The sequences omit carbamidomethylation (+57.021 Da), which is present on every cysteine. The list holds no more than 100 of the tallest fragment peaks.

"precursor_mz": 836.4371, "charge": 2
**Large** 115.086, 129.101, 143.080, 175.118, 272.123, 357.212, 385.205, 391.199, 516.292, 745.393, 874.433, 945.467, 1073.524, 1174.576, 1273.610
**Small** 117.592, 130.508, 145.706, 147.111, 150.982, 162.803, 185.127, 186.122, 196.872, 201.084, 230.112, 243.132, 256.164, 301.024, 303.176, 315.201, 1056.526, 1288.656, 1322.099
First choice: AAELITQAETQGGVGAR, 99%
Formula: C69H118N22O26
Mass error: +0.5 ppm
Share of listed intensity explained: 65%
Source protein: 6-phosphogluconate dehydrogenase (Decarboxylating) (gnd, A0A0K2GAZ1)
Taxon: Nitrospira moscoviensis
Ions assigned: [(175.118, "y1"), (303.176, "y3"), (516.292, "y6"), (745.393, "y8"), (874.433, "y9"), (945.467, "y10"), (1073.524, "y11"), (1174.576, "y12"), (143.080, "b2"), (272.123, "b3"), (385.205, "b4"), (115.086, "a2"), (357.212, "a4"), (201.084, "internal AE"), (230.112, "internal TQ"), (243.132, "internal EL")]

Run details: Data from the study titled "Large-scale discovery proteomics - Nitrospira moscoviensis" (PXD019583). The specimen is from Nitrospira moscoviensis. Digestion: trypsin. The instrument used was Q Exactive.